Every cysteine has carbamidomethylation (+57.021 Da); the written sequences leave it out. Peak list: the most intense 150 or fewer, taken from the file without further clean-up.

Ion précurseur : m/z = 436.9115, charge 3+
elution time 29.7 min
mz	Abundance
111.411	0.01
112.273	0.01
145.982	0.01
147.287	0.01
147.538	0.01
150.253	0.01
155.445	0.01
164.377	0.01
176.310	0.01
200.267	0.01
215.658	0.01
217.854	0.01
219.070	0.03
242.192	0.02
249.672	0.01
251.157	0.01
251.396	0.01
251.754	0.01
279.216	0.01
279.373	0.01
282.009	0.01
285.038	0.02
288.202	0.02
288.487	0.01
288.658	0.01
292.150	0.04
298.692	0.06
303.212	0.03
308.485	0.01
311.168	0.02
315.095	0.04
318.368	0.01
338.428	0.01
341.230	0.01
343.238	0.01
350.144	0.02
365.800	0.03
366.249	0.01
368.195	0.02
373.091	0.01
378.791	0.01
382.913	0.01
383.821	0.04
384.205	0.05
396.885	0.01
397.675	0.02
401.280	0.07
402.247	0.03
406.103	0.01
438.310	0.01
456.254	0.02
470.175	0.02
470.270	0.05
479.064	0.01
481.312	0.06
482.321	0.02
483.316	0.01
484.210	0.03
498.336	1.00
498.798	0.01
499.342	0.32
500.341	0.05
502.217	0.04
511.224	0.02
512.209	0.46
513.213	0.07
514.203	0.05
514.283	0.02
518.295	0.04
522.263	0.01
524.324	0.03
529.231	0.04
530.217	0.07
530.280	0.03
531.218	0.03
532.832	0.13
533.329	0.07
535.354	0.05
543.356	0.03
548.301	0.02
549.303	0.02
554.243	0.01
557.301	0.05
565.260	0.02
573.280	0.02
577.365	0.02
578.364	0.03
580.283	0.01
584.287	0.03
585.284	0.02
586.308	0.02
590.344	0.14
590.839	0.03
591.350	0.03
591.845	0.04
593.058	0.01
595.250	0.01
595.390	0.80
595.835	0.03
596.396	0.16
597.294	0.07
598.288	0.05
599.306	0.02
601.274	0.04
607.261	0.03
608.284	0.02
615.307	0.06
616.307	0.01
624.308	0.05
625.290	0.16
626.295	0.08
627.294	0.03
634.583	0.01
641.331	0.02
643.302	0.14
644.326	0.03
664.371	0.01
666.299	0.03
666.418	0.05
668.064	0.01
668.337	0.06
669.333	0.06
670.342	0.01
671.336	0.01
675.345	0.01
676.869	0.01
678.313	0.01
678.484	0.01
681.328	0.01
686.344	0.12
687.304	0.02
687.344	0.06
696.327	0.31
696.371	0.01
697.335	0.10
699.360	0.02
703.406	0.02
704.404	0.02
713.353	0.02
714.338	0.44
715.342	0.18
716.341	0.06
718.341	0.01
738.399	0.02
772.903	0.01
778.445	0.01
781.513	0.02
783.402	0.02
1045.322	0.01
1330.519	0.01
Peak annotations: y2 (288.202), y3 (401.280), y4 (498.336), y4(2+) (249.672), y5 (595.390), y6 (666.418), y9(2+) (532.832), y10(2+) (590.344), b4 (530.217), b5 (643.302), b6 (714.338), y4-NH3 (481.312), y5-NH3 (578.364), y9-NH3(2+) (524.324), b4-H2O (512.209), b5-H2O (625.290), b6-H2O (696.327), a5 (615.307), a6 (686.344), internal RIA (341.230), internal ERIA (470.270), y4-NH3+i (482.321), y4+i (499.342), y4+2i (500.341), b4-H2O+i (513.213), b4+i (531.218), y9(2+)+i (533.329), y5+i (596.396), a5+i (616.307), b5-H2O+i (626.295), b5-H2O+2i (627.294), a6+i (687.344), b6-H2O+i (697.335), b6+i (715.342), b6+2i (716.341)
Sequences that fit:
1. EDERIAPPLIR 99%
Calculated mass: 1307.7197 Da
Mass error: -5.4 ppm
Explained intensity: 71%
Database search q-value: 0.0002
Protein: Minor tail protein (25, Q9B096)
Location: 29-39

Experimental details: Species: Mycobacterium phage Bxb1. Sample conditions: material: purified phage particles; extract: SDS lysate, S-trap tryptic digest. Enzymatic digestion was performed using trypsin. The measurements were made on timsTOF Pro 2.